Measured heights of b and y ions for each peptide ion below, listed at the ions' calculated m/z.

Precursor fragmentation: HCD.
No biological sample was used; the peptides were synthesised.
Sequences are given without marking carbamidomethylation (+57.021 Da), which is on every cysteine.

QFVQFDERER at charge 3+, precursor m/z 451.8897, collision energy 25
175.119;4 <y1>
230.635;3 <y3++>
276.134;3 <b2>
295.156;76 <y4++>
304.162;1 <y2>
352.670;10 <y5++>
375.203;4 <b3>
426.204;54 <y6++>
460.263;1 <y3>
490.233;100 <y7++>
539.767;73 <y8++>
589.305;1 <y4>
590.275;1 <b9++>
613.302;17 <y9++>
650.330;1 <b5>
765.357;1 <b6>
851.401;1 <y6>

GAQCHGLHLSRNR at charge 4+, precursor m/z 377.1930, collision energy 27
129.066;34 <b2>
175.119;34 <y1>
318.186;9 <y8+++>
323.193;15 <y5++>
363.872;63 <y9+++>
391.723;23 <y6++>
417.216;82 <y10+++>
459.902;6 <y11+++>
476.775;100 <y8++>
545.305;51 <y9++>
625.320;22 <y10++>

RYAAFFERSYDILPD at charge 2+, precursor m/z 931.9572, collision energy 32
231.098;42 <y2>
344.182;6 <y3>
391.209;3 <b3>
521.267;5 <b8++>
609.314;3 <b5>
646.315;3 <b10++>
703.828;100 <b11++>
760.370;15 <b12++>
816.912;21 <b13++>
865.438;9 <b14++>
885.425;6 <b7>
978.489;5 <y8>

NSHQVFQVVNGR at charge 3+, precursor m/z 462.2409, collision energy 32
175.119;12 <y1>
223.130;2 <y4++>
232.140;8 <y2>
272.664;1 <y5++>
283.638;3 <b5++>
339.141;11 <b3>
346.183;49 <y3>
357.172;6 <b6++>
421.201;2 <b7++>
445.252;100 <y4>
467.200;38 <b4>
470.735;1 <b8++>
520.270;1 <b9++>
544.320;79 <y5>
566.268;65 <b5>
635.836;1 <y11++>
672.379;32 <y6>
713.337;24 <b6>
819.447;4 <y7>
841.395;14 <b7>
940.464;3 <b8>